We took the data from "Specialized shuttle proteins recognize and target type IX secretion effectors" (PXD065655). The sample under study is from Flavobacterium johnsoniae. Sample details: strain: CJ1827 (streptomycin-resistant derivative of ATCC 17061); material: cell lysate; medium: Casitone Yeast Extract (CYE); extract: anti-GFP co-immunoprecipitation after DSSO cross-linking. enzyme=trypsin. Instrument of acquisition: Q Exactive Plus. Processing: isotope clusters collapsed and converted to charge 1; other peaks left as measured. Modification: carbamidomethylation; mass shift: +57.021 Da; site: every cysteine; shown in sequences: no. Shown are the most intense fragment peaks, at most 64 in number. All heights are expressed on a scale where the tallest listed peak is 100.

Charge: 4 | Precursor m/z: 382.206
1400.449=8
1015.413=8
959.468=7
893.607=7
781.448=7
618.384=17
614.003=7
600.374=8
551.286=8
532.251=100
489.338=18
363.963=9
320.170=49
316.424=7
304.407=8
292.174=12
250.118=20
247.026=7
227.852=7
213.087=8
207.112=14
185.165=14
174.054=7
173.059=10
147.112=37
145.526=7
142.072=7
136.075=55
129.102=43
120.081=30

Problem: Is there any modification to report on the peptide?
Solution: None.

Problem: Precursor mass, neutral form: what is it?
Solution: 1524.795 Da, from (m/z − 1.00728) × 4.

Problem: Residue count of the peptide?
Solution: Peptide length = 12 residues.

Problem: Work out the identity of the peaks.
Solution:
y1 +K 147.11
y4 +TIK 489.34
y5 +E 618.38
y6 +Y 781.45
b2 +RY 320.17
b4 +PD 532.25
y1-H2O 129.10
y5-H2O 600.37
a2 292.17
int. PD 213.09
Y immonium 136.08

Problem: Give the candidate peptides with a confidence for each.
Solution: RYPDVNYETIKK
Estimated confidence: secure, 99%

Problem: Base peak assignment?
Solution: m/z 532.251 is assigned as b4, that is, the first 4 residues (RYPD), charge 1+.

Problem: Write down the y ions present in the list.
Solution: y1, y4, y5 and y6.

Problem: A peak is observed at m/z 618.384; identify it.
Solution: Peak m/z 618.384 -> y5: the last 5 residues (ETIKK), charge 1+.